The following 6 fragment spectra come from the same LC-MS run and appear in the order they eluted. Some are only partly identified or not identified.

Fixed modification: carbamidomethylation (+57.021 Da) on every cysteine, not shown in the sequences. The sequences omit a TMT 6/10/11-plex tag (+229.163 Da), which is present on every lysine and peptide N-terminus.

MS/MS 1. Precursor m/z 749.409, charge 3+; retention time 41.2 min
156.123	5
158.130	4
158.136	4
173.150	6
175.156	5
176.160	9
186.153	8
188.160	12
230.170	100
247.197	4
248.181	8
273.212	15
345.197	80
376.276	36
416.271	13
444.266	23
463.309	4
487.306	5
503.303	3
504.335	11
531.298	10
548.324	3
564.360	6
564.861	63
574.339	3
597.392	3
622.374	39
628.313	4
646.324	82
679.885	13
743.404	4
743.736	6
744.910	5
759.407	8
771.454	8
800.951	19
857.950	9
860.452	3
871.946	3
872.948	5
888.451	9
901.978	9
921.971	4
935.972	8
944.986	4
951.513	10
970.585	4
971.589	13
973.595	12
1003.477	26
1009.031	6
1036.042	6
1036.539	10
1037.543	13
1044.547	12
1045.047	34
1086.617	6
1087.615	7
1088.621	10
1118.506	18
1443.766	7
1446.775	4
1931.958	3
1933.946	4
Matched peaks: 376.276 -> y1 +K, 504.335 -> y2 +Q, 771.454 -> y5 +D[Dehydrated]GI, 564.861 -> y6^2+ +K, 622.374 -> y7^2+ +D, 679.885 -> y8^2+ +D, 800.951 -> y10^2+ +IE, 901.978 -> y12^2+ +SD, 951.513 -> y13^2+ +V, 345.197 -> b1 +D, 444.266 -> b2 +V, 531.298 -> b3 +S, 646.324 -> b4 +D, 759.407 -> b5 +I, 888.451 -> b6 +E, 1003.477 -> b7 +D, 1118.506 -> b8 +D, 871.946 -> b12^2+, 935.972 -> b13^2+ +Q, 487.306 -> y2-NH3, 628.313 -> b4-H2O, 416.271 -> a2, 503.303 -> a3, 860.452 -> a6, 743.404 -> p-H2O^3+, 743.736 -> p-NH3^3+, 230.170 -> cleaved tag
Plausible peptides:
1) DVSDIEDDKD[Dehydrated]GIQK | high

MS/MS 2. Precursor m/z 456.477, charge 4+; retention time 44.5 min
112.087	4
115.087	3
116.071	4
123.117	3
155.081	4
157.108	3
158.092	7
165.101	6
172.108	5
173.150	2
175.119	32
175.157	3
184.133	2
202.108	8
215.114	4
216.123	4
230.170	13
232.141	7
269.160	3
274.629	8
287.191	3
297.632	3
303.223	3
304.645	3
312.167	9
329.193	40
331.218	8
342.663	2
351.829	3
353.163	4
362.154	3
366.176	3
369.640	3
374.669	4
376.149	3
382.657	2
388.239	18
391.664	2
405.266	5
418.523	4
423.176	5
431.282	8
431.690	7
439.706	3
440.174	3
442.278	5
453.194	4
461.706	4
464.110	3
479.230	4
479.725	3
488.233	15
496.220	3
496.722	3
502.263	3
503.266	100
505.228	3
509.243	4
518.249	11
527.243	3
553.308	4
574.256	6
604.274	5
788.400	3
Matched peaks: 175.119 -> y1 +R, 232.141 -> y2 +G, 329.193 -> y3 +P, 165.101 -> y3^2+, 442.278 -> y4 +L, 461.706 -> y8^2+, 518.249 -> y9^2+ +I, 604.274 -> y11^2+ +GD, 331.218 -> b1 +T, 388.239 -> b2 +G, 503.266 -> b3 +D, 788.400 -> b6 +LGD, 157.108 -> y1-H2O, 158.092 -> y1-NH3, 215.114 -> y2-NH3, 312.167 -> y3-NH3, 553.308 -> y5-NH3, 453.194 -> y8-NH3^2+, 509.243 -> y9-H2O^2+, 303.223 -> a1, 155.081 -> internal PG, 112.087 -> immonium R-NH3, 230.170 -> cleaved tag
Plausible peptides:
1) TGDLGDINAEQLPGR plus a calcium ion in place of two protons (+37.947 Da), site not determined | high

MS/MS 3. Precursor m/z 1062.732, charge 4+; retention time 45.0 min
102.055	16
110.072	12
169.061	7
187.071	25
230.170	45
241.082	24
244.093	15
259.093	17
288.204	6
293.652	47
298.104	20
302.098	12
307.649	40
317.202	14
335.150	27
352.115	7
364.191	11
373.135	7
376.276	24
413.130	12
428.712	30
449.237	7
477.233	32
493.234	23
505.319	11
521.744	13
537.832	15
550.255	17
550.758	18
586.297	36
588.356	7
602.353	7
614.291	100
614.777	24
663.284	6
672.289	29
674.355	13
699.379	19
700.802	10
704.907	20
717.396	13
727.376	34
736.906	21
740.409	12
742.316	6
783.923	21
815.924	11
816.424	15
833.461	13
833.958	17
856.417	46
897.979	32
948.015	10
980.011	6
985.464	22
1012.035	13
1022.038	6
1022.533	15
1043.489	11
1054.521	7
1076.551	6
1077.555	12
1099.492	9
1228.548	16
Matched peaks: 376.276 -> y1 +K, 505.319 -> y2 +E, 815.924 -> y9^2+, 317.202 -> b1 +S, 477.233 -> b2 +C, 614.291 -> b3 +H, 307.649 -> b3^2+, 727.376 -> b4 +L, 364.191 -> b4^2+, 856.417 -> b5 +E, 428.712 -> b5^2+, 985.464 -> b6 +E, 493.234 -> b6^2+, 521.744 -> b7^2+ +G, 550.255 -> b8^2+ +G, 1228.548 -> b9 +E, 614.777 -> b9^2+, 672.289 -> b10^2+ +N[Deamidated], 700.802 -> b11^2+ +G, 588.356 -> y3-CH4SO, 717.396 -> y4-CH4SO, 783.923 -> y9-CH4SO^2+, 663.284 -> b10-H2O^2+, 449.237 -> a2, 586.297 -> a3, 699.379 -> a4, 169.061 -> internal EG-H2O, 187.071 -> internal EG, 241.082 -> internal EE-H2O, 244.093 -> internal EGG, 259.093 -> internal EE, 302.098 -> internal GEN[Deamidated], 373.135 -> internal EEGG, 102.055 -> immonium E, 110.072 -> immonium H, 230.170 -> cleaved tag, 550.758 -> b8^2+ M+1, 816.424 -> y9^2+ M+1
Plausible peptides:
1) SCHLEEGGEN[Deamidated]GEEGGEEEEVEVSFEEKEM[Oxidation]EK at M+2 | high

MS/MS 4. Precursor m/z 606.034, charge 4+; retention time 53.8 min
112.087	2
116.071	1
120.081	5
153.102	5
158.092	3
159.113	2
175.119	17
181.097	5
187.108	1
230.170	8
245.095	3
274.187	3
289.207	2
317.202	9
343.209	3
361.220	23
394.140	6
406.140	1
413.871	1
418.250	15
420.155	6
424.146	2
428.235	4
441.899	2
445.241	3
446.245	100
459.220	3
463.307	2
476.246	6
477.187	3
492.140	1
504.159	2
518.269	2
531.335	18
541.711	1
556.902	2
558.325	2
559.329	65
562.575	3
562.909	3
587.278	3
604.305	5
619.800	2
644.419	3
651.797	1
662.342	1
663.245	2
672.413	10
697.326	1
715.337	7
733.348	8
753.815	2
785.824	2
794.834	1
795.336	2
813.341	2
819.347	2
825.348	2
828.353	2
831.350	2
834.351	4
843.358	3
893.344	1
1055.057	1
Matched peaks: 175.119 -> y1 +R, 274.187 -> y2 +V, 361.220 -> y3 +S, 476.246 -> y4 +D, 604.305 -> y5 +Q, 317.202 -> b1 +S, 446.245 -> b2 +E, 559.329 -> b3 +I, 672.413 -> b4 +I, 158.092 -> y1-NH3, 343.209 -> y3-H2O, 459.220 -> y4-NH3, 587.278 -> y5-NH3, 428.235 -> b2-H2O, 289.207 -> a1, 418.250 -> a2, 531.335 -> a3, 644.419 -> a4, 159.113 -> internal SV-CO, 187.108 -> internal SV, 245.095 -> internal PM[Oxidation], 112.087 -> immonium R-NH3, 120.081 -> immonium F, 230.170 -> cleaved tag
Plausible peptides:
1) SEIIPM[Oxidation]FSNLASDEQDSVR and a calcium ion in place of two protons (+37.947 Da), position not fixed by the fragments | moderate
2) SEIIP[Oxidation]MFSNLASDEQDSVR + a calcium ion in place of two protons (+37.947 Da) (site open) | very low
The doubt is over which residue is modified.

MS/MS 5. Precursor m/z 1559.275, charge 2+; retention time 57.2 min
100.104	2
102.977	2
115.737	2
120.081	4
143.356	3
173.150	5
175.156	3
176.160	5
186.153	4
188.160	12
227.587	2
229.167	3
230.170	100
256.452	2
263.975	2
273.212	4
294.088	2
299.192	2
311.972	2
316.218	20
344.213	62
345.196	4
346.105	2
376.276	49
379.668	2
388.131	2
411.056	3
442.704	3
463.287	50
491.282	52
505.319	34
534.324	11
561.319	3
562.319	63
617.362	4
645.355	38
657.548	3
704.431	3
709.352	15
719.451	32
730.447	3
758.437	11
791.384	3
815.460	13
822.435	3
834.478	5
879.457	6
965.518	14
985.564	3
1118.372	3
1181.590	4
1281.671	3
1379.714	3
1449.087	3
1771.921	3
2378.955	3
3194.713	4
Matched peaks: 376.276 -> y1 +K, 505.319 -> y2 +E, 719.451 -> y4 +TI, 834.478 -> y5 +D, 965.518 -> y6 +M, 1181.590 -> y8 +TD, 344.213 -> b1 +N, 491.282 -> b2 +F, 562.319 -> b3 +A, 709.352 -> b4 +M[Oxidation], 822.435 -> b5 +I, 879.457 -> b6 +G, 645.355 -> b4-CH4SO, 758.437 -> b5-CH4SO, 815.460 -> b6-CH4SO, 985.564 -> b8-CH4SO, 316.218 -> a1, 463.287 -> a2, 534.324 -> a3, 120.081 -> immonium F, 230.170 -> cleaved tag
Plausible peptides:
1) NFAM[Oxidation]IGLGCGEGGEVVVTDMDTIEK at M+1 | very high

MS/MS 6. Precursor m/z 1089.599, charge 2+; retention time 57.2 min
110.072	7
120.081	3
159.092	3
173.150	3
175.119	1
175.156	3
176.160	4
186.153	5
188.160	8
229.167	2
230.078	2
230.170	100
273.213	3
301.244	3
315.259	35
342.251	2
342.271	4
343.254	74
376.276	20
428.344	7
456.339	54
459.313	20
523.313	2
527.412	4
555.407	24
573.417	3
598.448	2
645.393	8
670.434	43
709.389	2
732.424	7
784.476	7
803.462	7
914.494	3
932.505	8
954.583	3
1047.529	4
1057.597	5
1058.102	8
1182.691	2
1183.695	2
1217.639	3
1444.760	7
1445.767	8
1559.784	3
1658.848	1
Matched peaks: 376.276 -> y1 +K, 523.313 -> y2 +M[Oxidation], 709.389 -> y3 +W, 343.254 -> b1 +I, 456.339 -> b2 +I, 555.407 -> b3 +V, 670.434 -> b4 +N[Deamidated], 784.476 -> b5 +N, 954.583 -> b7 +LG, 1182.691 -> b9 +ID, 459.313 -> y2-CH4SO, 645.393 -> y3-CH4SO, 732.424 -> y4-CH4SO, 803.462 -> y5-CH4SO, 932.505 -> y6-CH4SO, 1047.529 -> y7-CH4SO, 1217.639 -> y9-CH4SO, 1444.760 -> y11-CH4SO, 1559.784 -> y12-CH4SO, 315.259 -> a1, 428.344 -> a2, 527.412 -> a3, 1057.597 -> p-CH4SO^2+, 230.078 -> internal N[Deamidated]N, 159.092 -> immonium W, 230.170 -> cleaved tag, 1058.102 -> p-CH4SO^2+ M+1, 1183.695 -> b9 M+1, 1445.767 -> y11-CH4SO M+1
Plausible peptides:
1) IIVN[Deamidated]NLGIDEASWM[Oxidation]K | very high

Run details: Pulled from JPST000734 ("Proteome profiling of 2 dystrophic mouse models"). The sample comes from Mus musculus. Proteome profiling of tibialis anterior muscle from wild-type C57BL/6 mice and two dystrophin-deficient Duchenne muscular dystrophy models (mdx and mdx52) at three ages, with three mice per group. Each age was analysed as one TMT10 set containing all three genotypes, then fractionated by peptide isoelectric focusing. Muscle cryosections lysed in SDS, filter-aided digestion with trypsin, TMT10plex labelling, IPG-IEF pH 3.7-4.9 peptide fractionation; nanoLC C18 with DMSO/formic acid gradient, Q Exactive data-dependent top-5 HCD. Recorded for this sample: strain: C57BL/6 background; material: tibialis anterior muscle; health: mixed: healthy and Duchenne muscular dystrophy models; multiplexed genotypes: wild type, mdx, mdx52 (3 mice each); fraction: IEF fraction 10. Enzyme used for proteolysis: trypsin. Mass spectrometer: Q Exactive. Fragmentation method: HCD.